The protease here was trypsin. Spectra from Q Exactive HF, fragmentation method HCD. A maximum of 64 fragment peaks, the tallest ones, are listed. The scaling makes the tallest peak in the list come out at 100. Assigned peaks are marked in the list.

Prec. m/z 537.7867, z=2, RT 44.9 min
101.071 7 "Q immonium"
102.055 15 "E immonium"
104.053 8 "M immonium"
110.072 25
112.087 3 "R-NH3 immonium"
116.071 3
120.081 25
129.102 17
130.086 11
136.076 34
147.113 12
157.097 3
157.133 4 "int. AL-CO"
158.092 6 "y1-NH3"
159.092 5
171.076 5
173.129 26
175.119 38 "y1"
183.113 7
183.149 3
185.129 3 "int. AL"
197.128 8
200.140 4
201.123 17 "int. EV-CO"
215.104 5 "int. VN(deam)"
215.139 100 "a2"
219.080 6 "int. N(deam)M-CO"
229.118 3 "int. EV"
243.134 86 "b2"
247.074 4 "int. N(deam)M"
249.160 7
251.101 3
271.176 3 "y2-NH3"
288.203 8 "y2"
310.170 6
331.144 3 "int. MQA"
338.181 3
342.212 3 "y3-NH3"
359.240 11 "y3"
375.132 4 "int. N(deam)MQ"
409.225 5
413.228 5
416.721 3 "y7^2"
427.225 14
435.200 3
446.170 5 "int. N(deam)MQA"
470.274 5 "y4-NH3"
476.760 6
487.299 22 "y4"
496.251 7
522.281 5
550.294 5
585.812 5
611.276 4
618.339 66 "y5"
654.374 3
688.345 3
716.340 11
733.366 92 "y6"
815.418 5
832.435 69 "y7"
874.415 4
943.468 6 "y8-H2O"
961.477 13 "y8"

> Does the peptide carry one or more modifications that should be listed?
Yes, the peptide bears deamidation on N4.

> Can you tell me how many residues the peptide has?
Length: 9 residues.

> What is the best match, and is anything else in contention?
LEVN(deam)MQALR (prob. 0.99)

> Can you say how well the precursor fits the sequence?
Theoretical m/z 537.7842; mass error +4.6 ppm.

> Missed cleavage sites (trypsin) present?
There are none.

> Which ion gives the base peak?
mz=215.139; ion=a2; description=the first 2 residues (LE), charge 1+, minus CO

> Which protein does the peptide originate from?
Myosin heavy chain, non-muscle (zip, Q99323), residues 1649 to 1657.